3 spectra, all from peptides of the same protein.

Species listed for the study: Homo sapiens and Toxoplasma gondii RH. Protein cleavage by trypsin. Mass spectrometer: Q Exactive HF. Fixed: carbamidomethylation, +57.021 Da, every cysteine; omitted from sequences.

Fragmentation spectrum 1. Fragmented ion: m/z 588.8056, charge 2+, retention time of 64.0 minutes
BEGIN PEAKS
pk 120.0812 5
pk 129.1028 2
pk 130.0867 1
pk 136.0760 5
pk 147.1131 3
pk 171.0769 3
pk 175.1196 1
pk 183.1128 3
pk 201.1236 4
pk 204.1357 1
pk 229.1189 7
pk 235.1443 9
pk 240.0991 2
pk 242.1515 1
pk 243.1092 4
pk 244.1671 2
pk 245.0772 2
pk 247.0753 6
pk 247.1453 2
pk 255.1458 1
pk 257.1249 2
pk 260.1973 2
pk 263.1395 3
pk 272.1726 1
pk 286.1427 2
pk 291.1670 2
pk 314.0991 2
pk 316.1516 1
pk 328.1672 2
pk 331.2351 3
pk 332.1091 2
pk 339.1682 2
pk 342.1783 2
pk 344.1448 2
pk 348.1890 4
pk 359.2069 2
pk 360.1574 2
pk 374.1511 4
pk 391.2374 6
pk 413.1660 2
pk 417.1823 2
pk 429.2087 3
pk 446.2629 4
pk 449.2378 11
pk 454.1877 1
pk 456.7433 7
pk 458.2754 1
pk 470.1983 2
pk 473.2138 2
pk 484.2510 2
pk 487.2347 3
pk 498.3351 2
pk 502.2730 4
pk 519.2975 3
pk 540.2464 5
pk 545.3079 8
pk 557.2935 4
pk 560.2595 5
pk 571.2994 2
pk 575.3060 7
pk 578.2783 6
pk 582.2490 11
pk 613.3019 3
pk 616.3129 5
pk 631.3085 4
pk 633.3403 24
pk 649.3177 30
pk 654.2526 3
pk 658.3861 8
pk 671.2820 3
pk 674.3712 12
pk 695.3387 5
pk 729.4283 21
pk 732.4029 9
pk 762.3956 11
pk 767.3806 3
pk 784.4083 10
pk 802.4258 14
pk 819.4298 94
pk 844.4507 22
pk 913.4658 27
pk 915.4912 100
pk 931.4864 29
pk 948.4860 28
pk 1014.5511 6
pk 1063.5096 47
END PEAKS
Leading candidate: LDESVNQMIK, very likely
Peak annotations:
129.1028	y1-18
130.0867	y1-17
147.1131	y1
201.1236	a2
229.1189	b2
260.1973	y2
314.0991	internal DES-18
316.1516	internal ESV
332.1091	internal DES
342.1783	internal VNQ
374.1511	internal NQM
391.2374	y3
429.2087	internal SVNQ
487.2347	internal NQMI
502.2730	y4-17
519.2975	y4
616.3129	y5-17
633.3403	y5
732.4029	y6
948.4860	y8
1063.5096	y9
Likely interfering peptide: YVADALSVSPR/2 at m/z 589.32, with y1 175.1196, b2 263.1395, y2 272.1726, y3 359.2069, y4 458.2754, y5 545.3079, y6 658.3861, y7 729.4283, b8 819.4298, y8 844.4507, y9 915.4912

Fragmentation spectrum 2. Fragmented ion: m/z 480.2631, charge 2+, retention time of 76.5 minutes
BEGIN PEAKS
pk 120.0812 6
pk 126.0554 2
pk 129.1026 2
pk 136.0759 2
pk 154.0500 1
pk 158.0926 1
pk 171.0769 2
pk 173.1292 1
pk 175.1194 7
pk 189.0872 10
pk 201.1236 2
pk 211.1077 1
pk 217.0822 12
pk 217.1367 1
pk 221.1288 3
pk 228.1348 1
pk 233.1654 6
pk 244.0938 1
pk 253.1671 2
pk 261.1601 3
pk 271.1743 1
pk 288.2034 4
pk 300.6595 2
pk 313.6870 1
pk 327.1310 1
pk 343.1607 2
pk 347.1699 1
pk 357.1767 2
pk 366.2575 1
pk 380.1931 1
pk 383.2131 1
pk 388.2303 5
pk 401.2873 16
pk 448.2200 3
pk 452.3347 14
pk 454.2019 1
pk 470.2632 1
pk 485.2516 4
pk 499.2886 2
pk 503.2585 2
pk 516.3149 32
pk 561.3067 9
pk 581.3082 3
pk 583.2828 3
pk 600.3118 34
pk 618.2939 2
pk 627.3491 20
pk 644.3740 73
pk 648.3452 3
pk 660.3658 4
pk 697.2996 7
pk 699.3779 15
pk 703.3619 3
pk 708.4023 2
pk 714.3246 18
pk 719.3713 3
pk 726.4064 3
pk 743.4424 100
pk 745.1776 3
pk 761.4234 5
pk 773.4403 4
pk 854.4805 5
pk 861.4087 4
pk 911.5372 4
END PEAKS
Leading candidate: SEVQDLLR, near certain
Peak annotations:
158.0926	y1-17
175.1194	y1
189.0872	a2
217.0822	b2
228.1348	internal VQ
244.0938	internal QD
271.1743	y2-17
288.2034	y2
313.6870	y5-18(2+)
343.1607	internal VQD
357.1767	internal EVQ
401.2873	y3
470.2632	internal QDLL
499.2886	y4-17
516.3149	y4
627.3491	y5-17
644.3740	y5
743.4424	y6
854.4805	y7-18

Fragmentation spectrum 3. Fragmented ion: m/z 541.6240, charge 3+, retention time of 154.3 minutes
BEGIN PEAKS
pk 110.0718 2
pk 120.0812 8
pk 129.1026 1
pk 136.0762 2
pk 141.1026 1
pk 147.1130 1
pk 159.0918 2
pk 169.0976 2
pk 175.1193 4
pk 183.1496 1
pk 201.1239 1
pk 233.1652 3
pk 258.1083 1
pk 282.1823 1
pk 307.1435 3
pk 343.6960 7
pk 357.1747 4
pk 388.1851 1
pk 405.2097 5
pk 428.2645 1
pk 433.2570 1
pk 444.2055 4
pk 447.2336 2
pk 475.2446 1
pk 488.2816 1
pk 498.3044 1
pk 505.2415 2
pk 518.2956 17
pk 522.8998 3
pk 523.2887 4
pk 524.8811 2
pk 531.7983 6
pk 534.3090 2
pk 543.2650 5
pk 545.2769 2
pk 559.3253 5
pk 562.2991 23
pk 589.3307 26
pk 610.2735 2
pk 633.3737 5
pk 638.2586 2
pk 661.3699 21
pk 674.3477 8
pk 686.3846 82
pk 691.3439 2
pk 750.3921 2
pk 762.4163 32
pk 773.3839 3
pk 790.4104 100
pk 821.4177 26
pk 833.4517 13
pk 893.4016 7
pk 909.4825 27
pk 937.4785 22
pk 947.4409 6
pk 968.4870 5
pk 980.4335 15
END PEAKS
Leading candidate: RLYEVEFPALTER, near certain
Peak annotations:
120.0812	F immonium
136.0762	Y immonium
141.1026	internal PA-28
169.0976	internal PA
175.1193	y1
282.1823	internal PAL
343.6960	y6(2+)
388.1851	y3-17
405.2097	y3
433.2570	b3
518.2956	y4
545.2769	b4-17
562.2991	b4
589.3307	y5
633.3737	a5
661.3699	b5
686.3846	y6
762.4163	a6
773.3839	b6-17
790.4104	b6
833.4517	y7
909.4825	a7
937.4785	b7

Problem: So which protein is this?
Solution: Eukaryotic translation initiation factor 3 subunit L (BN1205_020700, B9PFX5, Toxoplasma gondii).

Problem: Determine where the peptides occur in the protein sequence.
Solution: RLYEVEFPALTER (95-107), SEVQDLLR (258-265), LDESVNQMIK (398-407).

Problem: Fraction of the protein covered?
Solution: In residues: 31 of 639, or 5%.